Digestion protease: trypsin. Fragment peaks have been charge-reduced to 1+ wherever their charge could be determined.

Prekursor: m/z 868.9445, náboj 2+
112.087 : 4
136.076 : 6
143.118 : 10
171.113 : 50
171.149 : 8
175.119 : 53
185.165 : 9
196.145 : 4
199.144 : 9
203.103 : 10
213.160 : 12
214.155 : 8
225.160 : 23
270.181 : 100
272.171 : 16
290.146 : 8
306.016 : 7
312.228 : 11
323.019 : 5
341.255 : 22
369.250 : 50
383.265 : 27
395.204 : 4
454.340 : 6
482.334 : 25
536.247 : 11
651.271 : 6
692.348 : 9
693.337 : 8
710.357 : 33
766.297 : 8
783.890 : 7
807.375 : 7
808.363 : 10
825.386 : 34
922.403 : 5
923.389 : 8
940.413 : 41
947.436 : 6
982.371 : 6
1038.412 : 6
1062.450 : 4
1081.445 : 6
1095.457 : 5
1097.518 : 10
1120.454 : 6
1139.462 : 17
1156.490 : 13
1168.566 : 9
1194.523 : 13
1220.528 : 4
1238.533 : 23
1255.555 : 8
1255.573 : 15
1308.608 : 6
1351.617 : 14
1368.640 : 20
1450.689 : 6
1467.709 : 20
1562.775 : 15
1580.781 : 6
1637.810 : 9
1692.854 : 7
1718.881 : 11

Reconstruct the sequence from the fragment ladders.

Precursor: m/z 868.9445; charge: 2+; neutral mass: 1735.874 Da.

y ladder as read from the C-terminus, with water plus a proton (19.018) as the base:
y1 175.119: +156.101 = R
y2 290.146: +115.027 = D
y 710.357: +420.211 = residues not identified by this step
y 825.386: +115.029 = D
y 940.413: +115.027 = D
y 1156.490: +216.077 = perhaps D + T, or E + S (order unknown)
y 1255.555: +99.065 = V
y 1368.640: +113.085 = L/I
y 1467.709: +99.069 = V
y 1637.810: +170.101 = perhaps A + V, or G + L/I (order unknown)
Intact peptide (MH+) less the final y ion: 99.07 = V

b ladder, read from the N-terminal end, beginning with a proton (1.007):
b2 171.113: +170.106 = perhaps A + V, or G + L/I (order unknown)
b3 270.181: +99.068 = V
b4 369.250: +99.069 = V
b5 482.334: +113.084 = L/I
b 1562.775: +1080.441 = residues not identified by this step
Final b -> MH+ less water: 156.10 = R

b 171.113 plus y 1637.810 differs from the neutral mass plus two protons by 71.03 = A

Together the steps give VAVVLV[216.077]DD[420.211]DR, with each open stretch written as its mass. Read L as L or I.

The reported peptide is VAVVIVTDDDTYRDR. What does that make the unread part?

TD weighs 216.075, for the gap of 216.077.
TYR weighs 420.212, for the gap of 420.211.
Calculated mass 1735.874 Da; observed 1735.874 Da.

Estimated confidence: near certain, 99%
Peaks accounted for:
mz,ion
112.087,imm. R-NH3
136.076,imm. Y
143.118,a2+
171.113,b2+
171.149,int(VV-CO)
175.119,y1+
185.165,int(VI-CO)
199.144,int(VV)
213.160,int(VI)
270.181,b3+
290.146,y2+
312.228,int(VVI)
341.255,a4+
369.250,b4+
383.265,int(AVVI)
454.340,a5+
482.334,b5+
536.247,int(DTYR)
692.348,y5-H2O+
693.337,y5-NH3+
710.357,y5+
783.890,y13++
807.375,y6-H2O+
808.363,y6-NH3+
825.386,y6+
922.403,y7-H2O+
923.389,y7-NH3+
940.413,y7+
1038.412,y8-NH3+
1139.462,y9-NH3+
1156.490,y9+
1238.533,y10-NH3+
1255.555,y10+
1351.617,y11-NH3+
1368.640,y11+
1450.689,y12-NH3+
1467.709,y12+
1562.775,b14+
1637.810,y14+